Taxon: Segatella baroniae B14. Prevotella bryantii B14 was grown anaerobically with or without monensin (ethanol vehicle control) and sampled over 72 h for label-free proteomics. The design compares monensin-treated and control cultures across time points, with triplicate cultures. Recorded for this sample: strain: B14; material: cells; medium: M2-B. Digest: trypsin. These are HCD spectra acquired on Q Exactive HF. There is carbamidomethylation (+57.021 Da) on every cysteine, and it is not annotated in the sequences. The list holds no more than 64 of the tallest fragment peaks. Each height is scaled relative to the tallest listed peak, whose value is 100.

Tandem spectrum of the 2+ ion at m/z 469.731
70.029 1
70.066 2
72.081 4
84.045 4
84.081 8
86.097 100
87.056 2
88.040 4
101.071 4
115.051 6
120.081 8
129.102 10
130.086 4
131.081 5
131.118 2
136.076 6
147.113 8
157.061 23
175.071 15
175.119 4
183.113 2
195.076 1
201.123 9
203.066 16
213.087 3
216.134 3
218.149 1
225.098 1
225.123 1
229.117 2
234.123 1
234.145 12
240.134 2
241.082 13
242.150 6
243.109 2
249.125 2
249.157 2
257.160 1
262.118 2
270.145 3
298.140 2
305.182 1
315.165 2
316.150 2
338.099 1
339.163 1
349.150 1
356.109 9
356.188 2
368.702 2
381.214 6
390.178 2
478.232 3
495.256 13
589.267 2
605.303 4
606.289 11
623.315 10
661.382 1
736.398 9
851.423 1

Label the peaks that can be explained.
84.045 -> imm Q-NH3, 84.081 -> imm K-NH3, 86.097 -> imm L/I, 87.056 -> imm N, 88.040 -> imm D, 101.071 -> imm Q, 120.081 -> imm F, 129.102 -> y1-H2O, 130.086 -> y1-NH3, 147.113 -> y1, 175.071 -> a2, 201.123 -> int DL-CO, 203.066 -> b2, 216.134 -> y2-H2O, 229.117 -> int DL, 234.123 -> int NF-CO, 234.145 -> y2, 242.150 -> int LQ, 243.109 -> int QN, 262.118 -> int NF, 298.140 -> b3-H2O, 316.150 -> b3, 349.150 -> int NFS, 368.702 -> y6++, 381.214 -> y3, 390.178 -> int QNF, 478.232 -> y4-NH3, 495.256 -> y4, 605.303 -> y5-H2O, 606.289 -> y5-NH3, 623.315 -> y5, 736.398 -> y6, 851.423 -> y7

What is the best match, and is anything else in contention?
SDLQNFSK
Est. probability: 99%